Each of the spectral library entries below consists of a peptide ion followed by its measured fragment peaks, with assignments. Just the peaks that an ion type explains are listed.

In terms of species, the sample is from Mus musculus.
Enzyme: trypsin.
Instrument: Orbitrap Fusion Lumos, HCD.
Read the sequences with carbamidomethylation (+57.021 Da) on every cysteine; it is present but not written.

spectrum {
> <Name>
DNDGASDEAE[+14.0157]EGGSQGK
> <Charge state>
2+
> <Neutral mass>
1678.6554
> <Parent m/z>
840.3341
129.1020 | 14 = y1-H2O
202.0823 | 12 = a2
204.1347 | 14 = y2
230.0775 | 24 = b2
345.1039 | 12 = b3
385.0995 | 26 = b4-NH3
402.1257 | 20 = b4
419.2241 | 13 = y4
456.1363 | 18 = b5-NH3
476.2487 | 14 = y5
533.2667 | 60 = y6
662.3096 | 39 = y7
805.3661 | 48 = y8
876.4073 | 57 = y9
1005.4487 | 34 = y10
1120.4763 | 45 = y11
1189.5026 | 13 = y12-H2O
1207.5054 | 100 = y12
1335.5641 | 27 = y14
}
Assignment confidence: high

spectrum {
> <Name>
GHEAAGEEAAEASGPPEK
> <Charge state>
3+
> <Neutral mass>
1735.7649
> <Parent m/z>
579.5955
110.0713 | 23 = H immonium
129.1023 | 100 = y1-H2O
147.1128 | 47 = y1
426.6768 | 32 = b9++
470.2612 | 46 = y4
527.2825 | 42 = y5
614.3141 | 60 = y6
652.2665 | 23 = b7
685.3519 | 78 = y7
781.3104 | 69 = b8
814.3958 | 46 = y8
852.3466 | 38 = b9
885.4321 | 29 = y9
923.3870 | 28 = b10
}
Assignment confidence: very high

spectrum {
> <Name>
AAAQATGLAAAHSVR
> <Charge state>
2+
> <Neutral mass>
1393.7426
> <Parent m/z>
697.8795
143.0816 | 23 = b2
175.1190 | 24 = y1
200.1030 | 30 = int. AQ
214.1187 | 16 = b3
271.1405 | 13 = int. AAQ
325.1506 | 8 = b4-NH3
342.1770 | 23 = b4
361.2199 | 11 = y3
413.2142 | 9 = b5
498.2779 | 14 = y4
569.3156 | 20 = y5
582.3177 | 10 = y12-H2O++
582.8141 | 13 = y12-NH3++
640.3519 | 34 = y6
711.3896 | 55 = y7
824.4727 | 23 = y8
881.4946 | 81 = y9
982.5421 | 100 = y10
1053.5796 | 80 = y11
1181.6420 | 10 = y12
}
Assignment confidence: very high